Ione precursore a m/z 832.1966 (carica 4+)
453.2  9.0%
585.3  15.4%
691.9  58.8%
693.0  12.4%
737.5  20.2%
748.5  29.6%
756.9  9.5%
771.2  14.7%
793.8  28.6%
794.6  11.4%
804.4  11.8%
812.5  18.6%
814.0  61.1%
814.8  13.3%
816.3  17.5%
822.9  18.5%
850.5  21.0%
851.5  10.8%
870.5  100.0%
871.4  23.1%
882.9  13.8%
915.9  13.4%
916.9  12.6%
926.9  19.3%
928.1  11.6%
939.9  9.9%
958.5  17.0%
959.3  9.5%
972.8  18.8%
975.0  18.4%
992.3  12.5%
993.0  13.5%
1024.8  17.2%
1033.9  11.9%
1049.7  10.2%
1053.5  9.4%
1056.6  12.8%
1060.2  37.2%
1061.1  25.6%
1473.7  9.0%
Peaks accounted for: y15^2 = 870.5 | y14^2 = 814.0 | y12^2 = 691.9 | y13^2 = 748.5 | b15^2 = 850.5 | y16^2 = 926.9 | b17^2 = 972.8 | b7 = 812.5 | y25^3 or a9 = 958.5 | b16^2 = 915.9 | y18^2 = 1049.7 | b4 or y8^2 = 453.2 | b13 = 1473.7
Assignment: ILLLPYVSSELNMIIMLPDEHVELSTVEK - 0.90
PTMs: none; Chemical formula: C151H249N33O46S2; Calculated mass: 3324.7601 Da; Matched intensity: 48%; Measured neutral mass: 3324.757 Da; Order not shown by the fragments: I1-V7, S8-L11, N12-M13, P18-K29

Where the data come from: Proteins were proteolysed with trypsin. Tandem mass spectra were obtained by CID. Fragments were measured at unit resolution, so match them within 0.5 m/z.